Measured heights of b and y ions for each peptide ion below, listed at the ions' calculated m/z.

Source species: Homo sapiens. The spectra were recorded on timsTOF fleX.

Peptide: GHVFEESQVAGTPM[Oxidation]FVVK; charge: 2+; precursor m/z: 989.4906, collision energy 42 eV
894.48/129 <y8+>
914.40/118 <b8+>
965.51/552 <y9+>
1013.47/999 <b9+>
1064.58/282 <y10+>
1084.51/376 <b10+>

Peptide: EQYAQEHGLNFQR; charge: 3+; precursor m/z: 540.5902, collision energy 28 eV
723.33/999 <b12++>
734.39/321 <y6+>
871.45/530 <y7+>
1000.50/333 <y8+>
1128.55/518 <y9+>

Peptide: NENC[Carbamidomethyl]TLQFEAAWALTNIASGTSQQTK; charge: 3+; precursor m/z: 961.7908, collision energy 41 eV
836.41/126 <y8+>
860.36/586 <b7+>
907.45/999 <y9+>
1007.43/471 <b8+>
1020.53/276 <y10+>
1076.54/551 <y20++>

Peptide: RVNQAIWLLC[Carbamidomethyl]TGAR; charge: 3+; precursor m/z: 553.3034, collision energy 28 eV
868.48/999 <b7+>
976.50/928 <y8+>
981.56/767 <b8+>
1089.59/518 <y9+>
1094.65/624 <b9+>